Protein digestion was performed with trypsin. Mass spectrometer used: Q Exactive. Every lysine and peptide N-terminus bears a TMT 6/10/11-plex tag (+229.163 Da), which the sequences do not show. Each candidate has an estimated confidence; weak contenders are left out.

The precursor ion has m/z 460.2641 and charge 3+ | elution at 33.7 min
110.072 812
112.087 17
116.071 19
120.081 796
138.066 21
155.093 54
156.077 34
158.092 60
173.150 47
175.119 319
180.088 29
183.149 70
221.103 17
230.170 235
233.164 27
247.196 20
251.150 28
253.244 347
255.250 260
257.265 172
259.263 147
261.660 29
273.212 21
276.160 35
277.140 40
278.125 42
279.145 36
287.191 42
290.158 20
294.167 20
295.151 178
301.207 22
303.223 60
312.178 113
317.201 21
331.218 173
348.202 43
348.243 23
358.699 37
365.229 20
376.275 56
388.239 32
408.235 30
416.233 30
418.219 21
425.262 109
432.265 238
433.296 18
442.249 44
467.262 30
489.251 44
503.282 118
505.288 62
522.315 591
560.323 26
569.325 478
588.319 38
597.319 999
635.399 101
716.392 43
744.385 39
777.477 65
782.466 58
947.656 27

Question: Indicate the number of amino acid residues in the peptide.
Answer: 9 residues.

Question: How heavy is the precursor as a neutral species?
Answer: Computed: 1377.770 Da. Method: (m/z − 1.00728) × 3.

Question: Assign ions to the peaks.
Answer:
- 110.072: immonium H
- 112.087: immonium R-NH3
- 120.081: immonium F
- 158.092: y1-NH3
- 175.119: y1
- 230.170: whole tag
- 251.150: IH internal
- 261.660: y4++
- 290.158: b3-H2O++
- 294.167: y2-H2O
- 295.151: y2-NH3
- 303.223: a1
- 312.178: y2
- 331.218: b1
- 348.202: PIH internal
- 408.235: y3-NH3
- 425.262: y3
- 432.265: a2
- 442.249: b2-H2O
- 505.288: y4-NH3
- 522.315: y4
- 569.325: a3
- 597.319: b3
- 635.399: y5
- 716.392: a4
- 744.385: b4
- 782.466: y6

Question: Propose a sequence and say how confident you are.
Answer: TEHFLPIHR
Confidence: 0.99